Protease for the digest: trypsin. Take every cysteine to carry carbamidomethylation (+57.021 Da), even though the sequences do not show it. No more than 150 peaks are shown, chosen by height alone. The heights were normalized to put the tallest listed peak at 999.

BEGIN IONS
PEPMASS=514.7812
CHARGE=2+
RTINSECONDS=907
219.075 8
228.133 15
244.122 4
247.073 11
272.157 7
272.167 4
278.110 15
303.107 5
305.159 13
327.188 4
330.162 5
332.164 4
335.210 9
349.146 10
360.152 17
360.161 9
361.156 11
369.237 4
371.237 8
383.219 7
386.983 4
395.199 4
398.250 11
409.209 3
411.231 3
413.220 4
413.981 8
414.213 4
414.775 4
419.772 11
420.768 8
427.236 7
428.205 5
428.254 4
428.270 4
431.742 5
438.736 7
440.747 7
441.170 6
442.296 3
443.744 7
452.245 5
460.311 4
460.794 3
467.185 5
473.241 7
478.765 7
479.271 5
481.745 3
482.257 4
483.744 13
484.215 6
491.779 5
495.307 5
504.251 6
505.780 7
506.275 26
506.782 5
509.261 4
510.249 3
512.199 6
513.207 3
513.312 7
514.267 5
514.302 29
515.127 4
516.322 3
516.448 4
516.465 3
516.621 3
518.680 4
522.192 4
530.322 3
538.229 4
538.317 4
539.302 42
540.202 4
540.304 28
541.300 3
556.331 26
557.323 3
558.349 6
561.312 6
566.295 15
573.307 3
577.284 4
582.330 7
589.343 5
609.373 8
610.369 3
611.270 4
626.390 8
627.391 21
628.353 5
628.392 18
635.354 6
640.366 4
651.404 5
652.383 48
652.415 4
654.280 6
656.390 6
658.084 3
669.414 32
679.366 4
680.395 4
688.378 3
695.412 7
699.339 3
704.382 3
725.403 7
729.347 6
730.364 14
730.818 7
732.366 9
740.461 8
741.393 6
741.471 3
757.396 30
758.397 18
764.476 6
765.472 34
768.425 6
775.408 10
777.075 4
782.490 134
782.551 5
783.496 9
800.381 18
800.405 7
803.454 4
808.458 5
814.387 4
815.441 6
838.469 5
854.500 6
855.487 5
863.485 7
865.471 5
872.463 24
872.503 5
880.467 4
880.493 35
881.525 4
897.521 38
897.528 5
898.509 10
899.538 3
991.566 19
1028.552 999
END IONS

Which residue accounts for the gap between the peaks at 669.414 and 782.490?
The residue mass of leucine or isoleucine (L/I) is 113.084, which matches the gap of 113.076.

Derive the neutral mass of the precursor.
1027.548 Da, found by subtracting 1.00728 from the m/z and multiplying the difference by 2.

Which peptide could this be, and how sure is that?
MDLIQRPR
ID confidence: 99%
Alternatives: nothing close

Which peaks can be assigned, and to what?
a2 219.08, b2 247.07, y2 272.17, a3 332.16, y5²⁺ 335.21, b3 360.15, int IQR 398.25, y3 428.27, y7-NH3²⁺ 440.75, b4 473.24, parent-H2O²⁺ 505.78, parent-NH3²⁺ 506.28, y4-H2O 538.32, y4-NH3 539.30, y4-NH3 isotope 540.30, y4 556.33, y5-NH3 652.38, y5 669.41, b6 757.40, b6 isotope 758.40, y6-NH3 765.47, y6 782.49, y6 isotope 783.50, y7-NH3 880.49, y7 897.52

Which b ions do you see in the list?
b2, b3, b4 and b6.

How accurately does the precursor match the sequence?
The m/z calculates to 514.7871, so the error is -11.5 ppm.

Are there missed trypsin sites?
There are none.

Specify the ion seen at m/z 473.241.
The ion observed at m/z 473.241 is b4. It represents the first 4 residues (MDLI), charge 1+.